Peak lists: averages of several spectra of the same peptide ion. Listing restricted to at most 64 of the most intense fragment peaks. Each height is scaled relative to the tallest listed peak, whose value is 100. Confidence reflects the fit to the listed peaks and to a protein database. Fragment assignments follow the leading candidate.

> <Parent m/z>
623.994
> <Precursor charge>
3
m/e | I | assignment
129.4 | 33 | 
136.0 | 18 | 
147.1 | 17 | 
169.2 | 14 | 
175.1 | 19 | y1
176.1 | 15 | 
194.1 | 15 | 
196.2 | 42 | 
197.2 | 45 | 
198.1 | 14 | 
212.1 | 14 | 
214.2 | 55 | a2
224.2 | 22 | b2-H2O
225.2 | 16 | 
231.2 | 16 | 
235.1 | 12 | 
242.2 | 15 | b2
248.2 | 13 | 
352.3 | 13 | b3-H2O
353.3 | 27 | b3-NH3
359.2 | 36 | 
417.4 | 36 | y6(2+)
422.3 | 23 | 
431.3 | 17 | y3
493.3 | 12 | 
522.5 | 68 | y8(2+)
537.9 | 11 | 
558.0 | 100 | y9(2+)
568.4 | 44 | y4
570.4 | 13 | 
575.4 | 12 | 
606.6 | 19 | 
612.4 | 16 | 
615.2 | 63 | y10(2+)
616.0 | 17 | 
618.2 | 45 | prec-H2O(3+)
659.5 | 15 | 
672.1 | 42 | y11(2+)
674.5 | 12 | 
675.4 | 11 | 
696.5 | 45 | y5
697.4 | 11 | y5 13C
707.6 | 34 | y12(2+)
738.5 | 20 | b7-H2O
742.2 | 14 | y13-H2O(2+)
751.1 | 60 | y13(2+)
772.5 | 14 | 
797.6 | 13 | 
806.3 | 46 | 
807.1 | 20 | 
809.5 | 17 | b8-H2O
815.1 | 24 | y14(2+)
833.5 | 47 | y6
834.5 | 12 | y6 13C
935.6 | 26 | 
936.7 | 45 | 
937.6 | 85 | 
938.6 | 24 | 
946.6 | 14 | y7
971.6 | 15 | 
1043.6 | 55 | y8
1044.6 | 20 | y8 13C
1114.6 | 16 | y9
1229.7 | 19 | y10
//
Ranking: {"QIQSAIDAPLHQHQQR": "99%"}
Elemental formula: C79H128N28O25
Explained intensity: 56%
Bonds covered: 13 of 15
Residues the ladder does not order: Q1-I2

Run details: Sample source (organism): Zea mays. The fragmentation method was HCD. The fragment scans are low resolution (about ±0.5 m/z).